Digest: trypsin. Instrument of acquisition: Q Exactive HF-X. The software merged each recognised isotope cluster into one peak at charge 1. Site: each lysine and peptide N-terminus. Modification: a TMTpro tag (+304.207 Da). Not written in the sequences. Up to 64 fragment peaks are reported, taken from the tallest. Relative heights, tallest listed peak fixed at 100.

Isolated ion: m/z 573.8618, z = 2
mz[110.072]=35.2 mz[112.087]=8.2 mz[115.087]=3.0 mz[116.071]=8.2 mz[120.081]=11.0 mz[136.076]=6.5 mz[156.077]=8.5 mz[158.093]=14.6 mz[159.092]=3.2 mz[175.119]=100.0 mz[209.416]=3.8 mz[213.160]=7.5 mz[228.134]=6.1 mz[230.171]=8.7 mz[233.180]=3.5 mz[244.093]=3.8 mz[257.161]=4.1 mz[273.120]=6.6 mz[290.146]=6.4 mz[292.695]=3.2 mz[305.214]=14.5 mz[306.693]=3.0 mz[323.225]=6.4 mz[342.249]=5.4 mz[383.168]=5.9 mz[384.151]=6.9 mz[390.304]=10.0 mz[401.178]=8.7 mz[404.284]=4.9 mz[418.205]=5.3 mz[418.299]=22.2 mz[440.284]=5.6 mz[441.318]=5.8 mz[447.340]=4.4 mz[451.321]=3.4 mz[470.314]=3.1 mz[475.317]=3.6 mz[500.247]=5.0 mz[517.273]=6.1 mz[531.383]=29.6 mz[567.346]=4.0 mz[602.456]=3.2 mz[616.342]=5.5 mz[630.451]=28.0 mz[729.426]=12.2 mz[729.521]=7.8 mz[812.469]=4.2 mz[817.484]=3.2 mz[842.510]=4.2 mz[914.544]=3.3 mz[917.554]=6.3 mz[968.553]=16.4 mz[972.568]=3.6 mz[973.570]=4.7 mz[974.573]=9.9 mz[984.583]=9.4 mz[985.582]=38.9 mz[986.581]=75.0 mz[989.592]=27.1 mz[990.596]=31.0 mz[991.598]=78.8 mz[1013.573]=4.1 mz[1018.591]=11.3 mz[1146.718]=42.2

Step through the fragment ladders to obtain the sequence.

Since the precursor at m/z 573.8618 has charge 2+, its neutral mass is 1145.709 Da.

y fragments, read from the C-terminus, starting with one water and one proton (19.018):
y1 175.119: +156.101 = R
y2 290.146: +115.027 = D
y3 418.205: +128.059 = Q
y4 517.273: +99.068 = V
y5 616.342: +99.069 = V
y6 729.426: +113.084 = L/I
Mass difference, last y ion to MH+: 417.29 = L/I with the terminal +304.21

With a proton (1.007) as the starting point, the b ladder from the N-terminus reads:
b1 418.299: +417.292 = L/I with the terminal +304.21
b2 531.383: +113.084 = L/I
b3 630.451: +99.068 = V
b4 729.521: +99.070 = V
MH+ less water exceeds the last b ion by 399.18, corresponding to residues not identified by this step

The spectrum is assigned to ILVVQDR, calculated mass 1145.709 Da. The mass differences alone cannot distinguish L from I.

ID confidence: almost certain
Identified fragments: 175.119 y1; 1146.718 precursor; 531.383 b2; 630.451 b3; 418.299 b1; 158.093 y1-NH3; 305.214 tag ion; 729.426 y6; 390.304 a1; 401.178 y3-NH3; 112.087 R-NH3 immonium; 729.521 b4; 273.120 y2-NH3; 290.146 y2; 517.273 y4; 440.284 LVVQ internal; 616.342 y5; 418.205 y3; 500.247 y4-NH3; 602.456 a3